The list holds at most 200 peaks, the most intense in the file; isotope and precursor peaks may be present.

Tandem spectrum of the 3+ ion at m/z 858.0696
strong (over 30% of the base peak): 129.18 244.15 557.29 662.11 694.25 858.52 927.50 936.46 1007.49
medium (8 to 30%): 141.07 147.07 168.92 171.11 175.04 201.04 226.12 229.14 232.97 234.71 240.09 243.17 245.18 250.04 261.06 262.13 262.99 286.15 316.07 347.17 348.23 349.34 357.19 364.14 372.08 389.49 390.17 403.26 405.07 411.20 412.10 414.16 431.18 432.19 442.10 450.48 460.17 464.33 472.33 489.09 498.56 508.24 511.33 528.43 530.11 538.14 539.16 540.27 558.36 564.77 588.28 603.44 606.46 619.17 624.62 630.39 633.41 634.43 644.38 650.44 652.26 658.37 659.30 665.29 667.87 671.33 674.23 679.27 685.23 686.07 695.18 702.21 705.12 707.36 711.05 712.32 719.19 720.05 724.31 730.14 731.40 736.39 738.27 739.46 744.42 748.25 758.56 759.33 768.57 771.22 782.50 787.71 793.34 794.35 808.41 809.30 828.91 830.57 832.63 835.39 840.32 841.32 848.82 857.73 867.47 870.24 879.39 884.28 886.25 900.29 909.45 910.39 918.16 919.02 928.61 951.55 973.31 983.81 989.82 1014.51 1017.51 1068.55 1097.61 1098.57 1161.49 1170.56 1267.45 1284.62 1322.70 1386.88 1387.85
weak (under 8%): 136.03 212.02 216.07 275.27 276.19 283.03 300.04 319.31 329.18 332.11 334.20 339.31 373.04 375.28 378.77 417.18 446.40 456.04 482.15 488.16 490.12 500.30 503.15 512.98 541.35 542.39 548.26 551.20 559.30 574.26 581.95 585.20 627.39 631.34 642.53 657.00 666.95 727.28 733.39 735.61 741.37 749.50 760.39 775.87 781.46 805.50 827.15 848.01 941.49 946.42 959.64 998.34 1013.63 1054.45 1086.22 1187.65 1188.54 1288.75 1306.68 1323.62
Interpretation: SSSLDM(ox)TPYSTPQM(ox)SPATTPANKK
How sure: confident
Theoretical neutral mass: 2571.1833 Da
Share of listed intensity explained: 23%
Protein's organism: Mus musculus
Observed mass: 2571.187 Da
Stretches of unproven order: D5-T7, P12-Q13
Peak identities: 557.29 is y5, 244.15 is b3-H2O, 927.50 is y9, 694.25 is y13^2+, 129.18 is y1-H2O, 1014.51 is y10, 744.42 is y14^2+, 460.17 is y4, 658.37 is y6, 928.61 is y9 M+1, 1386.88 is y13, 389.49 is y3, 918.16 is y17^2+, 830.57 is y8, 558.36 is y5 M+1, 759.33 is y7, 1161.49 is y11, 175.04 is b2, 147.07 is y1 or a2, 1387.85 is y13 M+1, 262.13 is b3, 738.27 is b7, 835.39 is b8, 998.34 is b9, 136.03 is immonium Y, 275.27 is y2, 375.28 is b4, 760.39 is y7 M+1

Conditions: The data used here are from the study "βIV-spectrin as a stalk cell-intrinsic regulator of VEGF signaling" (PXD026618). Origin (species): Mus musculus. Sample conditions: material: endothelial cells. Spectra were acquired on Orbitrap Fusion Lumos. Expect fragment mass errors of up to 0.5 m/z.